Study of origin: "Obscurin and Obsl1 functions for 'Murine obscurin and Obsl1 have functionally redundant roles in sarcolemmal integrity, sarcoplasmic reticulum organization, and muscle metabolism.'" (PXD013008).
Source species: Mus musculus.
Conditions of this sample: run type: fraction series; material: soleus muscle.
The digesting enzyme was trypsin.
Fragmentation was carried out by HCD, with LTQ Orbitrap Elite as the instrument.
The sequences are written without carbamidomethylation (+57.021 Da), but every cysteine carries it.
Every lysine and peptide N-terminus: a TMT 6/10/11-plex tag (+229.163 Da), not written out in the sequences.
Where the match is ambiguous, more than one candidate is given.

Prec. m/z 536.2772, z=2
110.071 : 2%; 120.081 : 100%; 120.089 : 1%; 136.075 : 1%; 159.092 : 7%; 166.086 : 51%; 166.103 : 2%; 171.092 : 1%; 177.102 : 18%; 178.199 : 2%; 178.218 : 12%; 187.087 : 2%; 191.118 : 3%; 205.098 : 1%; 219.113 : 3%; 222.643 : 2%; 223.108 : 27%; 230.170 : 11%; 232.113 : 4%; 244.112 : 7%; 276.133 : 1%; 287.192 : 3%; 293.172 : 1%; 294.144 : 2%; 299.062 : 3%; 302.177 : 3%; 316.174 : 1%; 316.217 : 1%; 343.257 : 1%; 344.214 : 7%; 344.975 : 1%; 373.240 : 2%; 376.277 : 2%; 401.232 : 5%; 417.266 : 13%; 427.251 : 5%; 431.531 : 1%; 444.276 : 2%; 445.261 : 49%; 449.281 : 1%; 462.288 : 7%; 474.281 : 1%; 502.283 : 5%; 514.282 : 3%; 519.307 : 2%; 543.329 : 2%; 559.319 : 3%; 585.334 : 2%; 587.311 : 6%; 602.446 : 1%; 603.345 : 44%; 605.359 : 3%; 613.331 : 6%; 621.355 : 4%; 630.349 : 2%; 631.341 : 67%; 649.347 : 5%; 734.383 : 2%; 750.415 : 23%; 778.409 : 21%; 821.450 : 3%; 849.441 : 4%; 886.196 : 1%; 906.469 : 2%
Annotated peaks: y1 (166.086); y2 (223.108); y3 (294.144); b1 (287.192); b2 (344.214); b3 (445.261); b4 (631.341); b5 (778.409); b6 (849.441); b7 (906.469); y2-H2O (205.098); y3-H2O (276.133); b3-H2O (427.251); b4-H2O (613.331); a2 (316.217); a3 (417.266); a4 (603.345); a5 (750.415); a6 (821.450); int. FA-CO (191.118); int. FA (219.113); immonium F (120.081); immonium W (159.092); cleaved tag (230.170)
Suggested sequence: GGTWFAGF
Confidence in the match: high
Next best: none
Calculated mass: 1070.5388 Da
Intensity explained: 79%
Cleavages seen: 7 of 7
From protein: NADH dehydrogenase [ubiquinone] flavoprotein 1, mitochondrial (Ndufv1, Q91YT0)
Protein positions: 258-265
Measured neutral mass: 1070.540 Da
Termini: one end was not made by the enzyme
Stretches of unproven order: none